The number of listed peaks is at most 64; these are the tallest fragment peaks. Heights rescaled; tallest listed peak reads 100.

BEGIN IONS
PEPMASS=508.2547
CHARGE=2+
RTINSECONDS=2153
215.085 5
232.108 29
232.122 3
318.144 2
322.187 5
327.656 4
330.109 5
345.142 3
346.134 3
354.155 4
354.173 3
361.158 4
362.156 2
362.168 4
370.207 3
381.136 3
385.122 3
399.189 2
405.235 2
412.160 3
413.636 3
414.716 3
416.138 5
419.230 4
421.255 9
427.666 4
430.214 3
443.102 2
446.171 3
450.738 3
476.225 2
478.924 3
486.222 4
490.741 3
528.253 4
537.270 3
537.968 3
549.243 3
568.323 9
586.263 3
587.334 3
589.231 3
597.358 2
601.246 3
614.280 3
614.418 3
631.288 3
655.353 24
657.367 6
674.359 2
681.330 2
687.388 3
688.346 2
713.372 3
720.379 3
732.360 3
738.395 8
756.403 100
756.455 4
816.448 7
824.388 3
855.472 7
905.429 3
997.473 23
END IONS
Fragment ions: y6 756.403 | a2 232.108 | y5 655.353 | y3 421.255 | y4 568.323 | y6-H2O 738.395 | y7 855.472 | y2 322.187 | b3 361.158 | y7-H2O(2+) 419.230
Candidate: C(+57.02)VTSFVFR
P(correct): 99%
PTMs: carbamidomethylation on C1
Elemental formula: C46H70N12O12S
Theoretical neutral mass: 1014.4957 Da
Precursor mass error: -0.8 ppm
Intensity explained: 50%
Backbone bonds with an ion: 6 of 7
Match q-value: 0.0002
Protein: prephenate dehydratase (CCNA_03028, A0A0H3CAK0)
Residues: 194-201
Protein's organism: Caulobacter vibrioides
Observed mass: 1014.495 Da

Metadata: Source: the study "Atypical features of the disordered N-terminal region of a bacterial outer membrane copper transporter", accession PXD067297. The analysed material came from Caulobacter vibrioides NA1000. Recorded for this sample: strain: NA1000; medium: PYE. Proteolytic enzyme: trypsin. MS instrument: timsTOF Pro.